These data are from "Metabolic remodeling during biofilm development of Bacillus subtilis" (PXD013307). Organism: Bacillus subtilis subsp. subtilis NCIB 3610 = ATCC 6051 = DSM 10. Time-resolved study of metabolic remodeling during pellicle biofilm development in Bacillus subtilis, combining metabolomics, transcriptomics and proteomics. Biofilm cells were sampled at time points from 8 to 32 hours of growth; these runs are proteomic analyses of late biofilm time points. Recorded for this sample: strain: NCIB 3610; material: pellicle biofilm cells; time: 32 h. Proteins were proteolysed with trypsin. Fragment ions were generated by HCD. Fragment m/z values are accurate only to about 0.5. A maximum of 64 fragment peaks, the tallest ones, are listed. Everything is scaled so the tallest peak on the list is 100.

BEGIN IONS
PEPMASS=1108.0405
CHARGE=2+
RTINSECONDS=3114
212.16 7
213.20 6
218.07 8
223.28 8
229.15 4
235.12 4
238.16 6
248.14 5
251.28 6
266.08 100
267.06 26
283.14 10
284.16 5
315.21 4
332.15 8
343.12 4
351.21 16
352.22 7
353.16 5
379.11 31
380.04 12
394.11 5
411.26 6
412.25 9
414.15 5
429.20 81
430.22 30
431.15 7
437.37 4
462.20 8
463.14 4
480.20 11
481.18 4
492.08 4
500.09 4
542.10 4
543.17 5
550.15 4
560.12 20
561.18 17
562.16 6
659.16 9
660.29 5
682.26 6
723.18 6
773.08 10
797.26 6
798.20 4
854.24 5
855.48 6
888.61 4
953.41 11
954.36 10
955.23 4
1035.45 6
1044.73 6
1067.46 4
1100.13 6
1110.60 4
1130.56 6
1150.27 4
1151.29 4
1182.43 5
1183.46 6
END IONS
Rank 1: AGHITSDDGVLDFDIVMPNAK
Certainty: confident, 99%
Molecular formula: C96H151N25O33S
Calculated mass: 2214.0627 Da
Backbone bonds with an ion: 12 of 20
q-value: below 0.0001
Fragment assignments:
218.07 → y2
332.15 → y3
429.20 → y4
560.12 → y5
659.16 → y6
266.08 → b3
379.11 → b4
480.20 → b5
682.26 → b7
797.26 → b8
854.24 → b9
953.41 → b10
315.21 → y3-NH3
411.26 → y4-H2O
412.25 → y4-NH3
543.17 → y5-NH3
248.14 → b3-H2O
462.20 → b5-H2O
238.16 → a3
351.21 → a4
430.22 → y4 isotope
481.18 → b5 isotope
660.29 → y6 isotope